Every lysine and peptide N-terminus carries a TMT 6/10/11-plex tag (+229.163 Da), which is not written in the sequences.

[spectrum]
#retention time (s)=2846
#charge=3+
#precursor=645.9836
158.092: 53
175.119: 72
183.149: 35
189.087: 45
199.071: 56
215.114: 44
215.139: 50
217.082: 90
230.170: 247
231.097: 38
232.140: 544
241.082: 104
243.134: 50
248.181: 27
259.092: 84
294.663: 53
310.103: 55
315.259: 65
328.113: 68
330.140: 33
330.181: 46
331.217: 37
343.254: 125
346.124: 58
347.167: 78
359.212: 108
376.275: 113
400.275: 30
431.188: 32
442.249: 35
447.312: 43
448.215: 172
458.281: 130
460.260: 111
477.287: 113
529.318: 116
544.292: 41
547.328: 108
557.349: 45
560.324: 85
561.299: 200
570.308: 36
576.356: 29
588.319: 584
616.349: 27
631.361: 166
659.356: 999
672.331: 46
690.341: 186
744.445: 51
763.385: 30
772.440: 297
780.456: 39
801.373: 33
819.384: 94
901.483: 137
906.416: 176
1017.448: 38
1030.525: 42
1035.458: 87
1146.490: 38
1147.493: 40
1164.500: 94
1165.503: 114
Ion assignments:
- 158.092: y1-NH3
- 175.119: y1
- 189.087: internal ES-CO
- 199.071: internal ES-H2O
- 215.114: y2-NH3
- 215.139: internal LT
- 217.082: internal ES
- 230.170: intact tag
- 231.097: internal EE-CO
- 232.140: y2
- 241.082: internal EE-H2O
- 243.134: internal IE
- 259.092: internal EE
- 328.113: internal EES-H2O
- 330.140: y3-NH3
- 331.217: a1
- 346.124: internal EES
- 347.167: y3
- 359.212: b1
- 431.188: y4-NH3
- 442.249: b2-H2O
- 448.215: y4
- 460.260: b2
- 560.324: a3
- 561.299: y5
- 570.308: b3-H2O
- 588.319: b3
- 631.361: a4
- 659.356: b4
- 672.331: y6-H2O
- 690.341: y6
- 744.445: a5
- 772.440: b5
- 801.373: y7-H2O
- 819.384: y7
- 901.483: b6
- 906.416: y8
- 1017.448: y9-H2O
- 1030.525: b7
- 1035.458: y9
- 1146.490: y10-H2O
- 1147.493: y10-H2O iso1
- 1164.500: y10
- 1165.503: y10 iso1
Candidate: ETQAIEESEELTDGR (99%)
Elemental formula: C76[13C]4H131N20[15N]O34; Precursor mass error: +0.9 ppm; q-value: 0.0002; Source protein: Titin (sls, Q9I7U4); Species: Drosophila melanogaster; Observed mass: 1934.929 Da; Residues the ladder does not order: none

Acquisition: Derived from Drosophila melanogaster. Conditions of this sample: run type: fraction series; strain: w1118; material: thorax (skeletal muscle), male; mixed conditions: age 1 week and 8 weeks; fraction: 10. The peptides come from proteins digested with trypsin. Instrument: Orbitrap Fusion; fragmentation: HCD.